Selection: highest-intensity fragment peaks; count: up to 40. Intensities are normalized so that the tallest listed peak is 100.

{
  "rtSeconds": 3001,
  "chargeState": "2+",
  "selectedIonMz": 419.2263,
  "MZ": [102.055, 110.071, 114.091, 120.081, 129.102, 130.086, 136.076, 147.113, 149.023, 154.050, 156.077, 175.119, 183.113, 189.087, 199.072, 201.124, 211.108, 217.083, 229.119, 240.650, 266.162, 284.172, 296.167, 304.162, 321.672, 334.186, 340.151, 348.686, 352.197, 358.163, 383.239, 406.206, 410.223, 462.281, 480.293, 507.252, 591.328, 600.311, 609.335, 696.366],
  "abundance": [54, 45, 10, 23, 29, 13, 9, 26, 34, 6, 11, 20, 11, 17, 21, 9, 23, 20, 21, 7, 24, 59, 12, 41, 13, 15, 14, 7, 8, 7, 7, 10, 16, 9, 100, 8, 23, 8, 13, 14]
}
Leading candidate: none found
Observed mass: 836.438 Da

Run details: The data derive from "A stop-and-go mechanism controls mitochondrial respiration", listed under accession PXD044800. This one is from Saccharomyces cerevisiae. Sample conditions: material: mitochondria. Protein cleavage by trypsin. The experiment used Orbitrap Exploris 480 as its mass spectrometer.